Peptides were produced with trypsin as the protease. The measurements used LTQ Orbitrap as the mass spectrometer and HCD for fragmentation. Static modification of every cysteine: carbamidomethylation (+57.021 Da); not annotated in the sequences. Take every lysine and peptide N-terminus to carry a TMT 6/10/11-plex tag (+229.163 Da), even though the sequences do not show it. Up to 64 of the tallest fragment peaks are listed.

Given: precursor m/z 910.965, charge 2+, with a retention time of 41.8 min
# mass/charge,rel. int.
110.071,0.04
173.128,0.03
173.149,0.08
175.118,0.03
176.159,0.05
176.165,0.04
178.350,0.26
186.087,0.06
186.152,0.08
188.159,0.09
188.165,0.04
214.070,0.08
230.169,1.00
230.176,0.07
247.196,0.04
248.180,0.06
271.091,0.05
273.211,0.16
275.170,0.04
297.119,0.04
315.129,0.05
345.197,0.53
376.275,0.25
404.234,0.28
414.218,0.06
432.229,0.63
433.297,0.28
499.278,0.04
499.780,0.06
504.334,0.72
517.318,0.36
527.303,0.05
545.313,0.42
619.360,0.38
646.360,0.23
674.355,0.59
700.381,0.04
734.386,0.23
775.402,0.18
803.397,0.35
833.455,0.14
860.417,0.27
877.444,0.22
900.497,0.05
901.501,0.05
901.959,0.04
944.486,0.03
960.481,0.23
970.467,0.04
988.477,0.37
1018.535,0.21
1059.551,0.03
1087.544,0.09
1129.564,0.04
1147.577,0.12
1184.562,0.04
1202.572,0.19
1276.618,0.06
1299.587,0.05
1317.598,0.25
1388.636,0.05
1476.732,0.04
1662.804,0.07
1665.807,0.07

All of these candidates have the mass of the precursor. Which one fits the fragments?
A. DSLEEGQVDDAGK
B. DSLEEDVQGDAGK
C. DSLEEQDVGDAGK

A
Count of matched b and y ions: 21 for A, 16 for B and 16 for C.

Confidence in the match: 99%
Fragment assignments:
376.275	y1
433.297	y2
504.334	y3
619.360	y4
734.386	y5
833.455	y6
1018.535	y8
1147.577	y9
1276.618	y10
1476.732	y12
345.197	b1
432.229	b2
545.313	b3
674.355	b4
803.397	b5
860.417	b6
988.477	b7
1087.544	b8
1202.572	b9
1317.598	b10
1388.636	b11
944.486	y7-NH3
1129.564	y9-H2O
414.218	b2-H2O
527.303	b3-H2O
970.467	b7-H2O
1184.562	b9-H2O
1299.587	b10-H2O
404.234	a2
517.318	a3
646.360	a4
775.402	a5
960.481	a7
1059.551	a8
901.959	parent-H2O(2+)
186.087	int. GQ
297.119	int. EGQ-H2O
315.129	int. EGQ
230.169	intact tag